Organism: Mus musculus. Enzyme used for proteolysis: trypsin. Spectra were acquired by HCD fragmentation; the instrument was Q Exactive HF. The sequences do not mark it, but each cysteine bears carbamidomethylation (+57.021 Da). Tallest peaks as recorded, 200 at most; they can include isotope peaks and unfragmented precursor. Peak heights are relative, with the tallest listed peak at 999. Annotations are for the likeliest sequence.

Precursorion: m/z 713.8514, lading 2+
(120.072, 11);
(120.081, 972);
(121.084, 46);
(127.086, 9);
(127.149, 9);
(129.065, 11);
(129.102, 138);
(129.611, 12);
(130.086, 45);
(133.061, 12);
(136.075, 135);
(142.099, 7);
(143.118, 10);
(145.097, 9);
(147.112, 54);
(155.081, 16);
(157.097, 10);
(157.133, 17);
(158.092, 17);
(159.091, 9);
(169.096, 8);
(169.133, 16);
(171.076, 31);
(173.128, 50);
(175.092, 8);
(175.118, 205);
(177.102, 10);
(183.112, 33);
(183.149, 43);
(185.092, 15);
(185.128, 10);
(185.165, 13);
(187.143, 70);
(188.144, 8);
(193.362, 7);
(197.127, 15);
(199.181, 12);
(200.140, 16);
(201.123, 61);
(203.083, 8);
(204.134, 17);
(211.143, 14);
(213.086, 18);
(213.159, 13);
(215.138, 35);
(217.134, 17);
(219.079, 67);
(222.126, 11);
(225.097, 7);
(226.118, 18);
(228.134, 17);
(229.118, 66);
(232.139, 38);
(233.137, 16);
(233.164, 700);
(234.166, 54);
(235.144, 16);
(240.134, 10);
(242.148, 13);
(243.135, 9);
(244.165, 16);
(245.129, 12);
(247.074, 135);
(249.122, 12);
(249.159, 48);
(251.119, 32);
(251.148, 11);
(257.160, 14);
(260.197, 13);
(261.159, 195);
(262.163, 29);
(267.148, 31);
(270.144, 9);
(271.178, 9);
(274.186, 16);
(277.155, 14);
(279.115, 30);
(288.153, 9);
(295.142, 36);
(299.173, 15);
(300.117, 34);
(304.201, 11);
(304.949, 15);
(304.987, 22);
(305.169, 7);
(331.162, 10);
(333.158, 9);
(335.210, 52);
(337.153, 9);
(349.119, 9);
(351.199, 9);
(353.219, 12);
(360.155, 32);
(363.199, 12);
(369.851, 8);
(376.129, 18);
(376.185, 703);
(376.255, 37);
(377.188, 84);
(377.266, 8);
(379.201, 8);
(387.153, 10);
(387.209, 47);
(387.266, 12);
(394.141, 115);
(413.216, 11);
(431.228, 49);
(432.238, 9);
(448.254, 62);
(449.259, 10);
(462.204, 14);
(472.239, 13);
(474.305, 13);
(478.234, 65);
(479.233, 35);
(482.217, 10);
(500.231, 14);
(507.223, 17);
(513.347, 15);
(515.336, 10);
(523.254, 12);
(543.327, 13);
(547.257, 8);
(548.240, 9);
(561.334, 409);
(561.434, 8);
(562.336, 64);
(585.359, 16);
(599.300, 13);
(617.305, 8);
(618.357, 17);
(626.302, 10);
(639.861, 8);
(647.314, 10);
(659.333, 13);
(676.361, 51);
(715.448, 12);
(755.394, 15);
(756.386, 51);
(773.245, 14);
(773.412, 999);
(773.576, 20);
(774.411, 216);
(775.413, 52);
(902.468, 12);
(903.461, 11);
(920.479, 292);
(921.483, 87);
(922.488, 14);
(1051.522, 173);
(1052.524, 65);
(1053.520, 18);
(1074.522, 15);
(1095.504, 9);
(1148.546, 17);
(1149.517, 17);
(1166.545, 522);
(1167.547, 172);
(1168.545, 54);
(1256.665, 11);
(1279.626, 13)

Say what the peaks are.
y1 at 175.118, y2 at 274.186, y3 at 387.266, y4 at 474.305, y5 at 561.334, y6 at 676.361, y7 at 773.412, y7++ at 387.209, y8 at 920.479, y9 at 1051.522, y10 at 1166.545, y11 at 1279.626, b2 at 261.159, b3 at 376.185, b4 at 507.223, y1-NH3 at 158.092, y2-NH3 at 257.160, y5-H2O at 543.327, y6-NH3 at 659.333, y7-H2O at 755.394, y7-NH3 at 756.386, y8-H2O at 902.468, y10-H2O at 1148.546, y10-NH3 at 1149.517, a2 at 233.164, a4 at 479.233, internal SL-CO at 173.128, internal SL-H2O at 183.112, internal PD-CO at 185.092, internal LV-CO at 185.165, internal SL at 201.123, internal PD at 213.086, internal LV at 213.159, internal FP-CO at 217.134, internal DM-CO at 219.079, internal ID at 229.118, internal FP at 245.129, internal DM at 247.074, internal MF-CO at 251.119, internal SSL-H2O at 270.144, internal MF at 279.115, internal SSL at 288.153, internal PDS at 300.117, internal IDM at 360.155, internal DMF at 394.141, internal PDSSL at 500.231, internal PDSSLV at 599.300, immonium F at 120.081, immonium F 13C at 121.084, a2 13C at 234.166, b2 13C at 262.163, b3 13C at 377.188, y5 13C at 562.336, y7 13C at 774.411, y7 13C2 at 775.413, y8 13C at 921.483, y8 13C2 at 922.488, y9 13C at 1052.524, y9 13C2 at 1053.520, y10 13C at 1167.547, y10 13C2 at 1168.545

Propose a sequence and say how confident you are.
FIDMFPDSSLVR
How sure: 99%
Also possible: n/a

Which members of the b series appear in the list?
b2, b3 and b4.

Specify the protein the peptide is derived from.
ATP-dependent RNA helicase SUPV3L1, mitochondrial (Supv3l1, Q80YD1), residues 645 to 656.

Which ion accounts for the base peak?
m/z: 773.412 | Ion: y7 | Description: the last 7 residues (PDSSLVR), charge 1+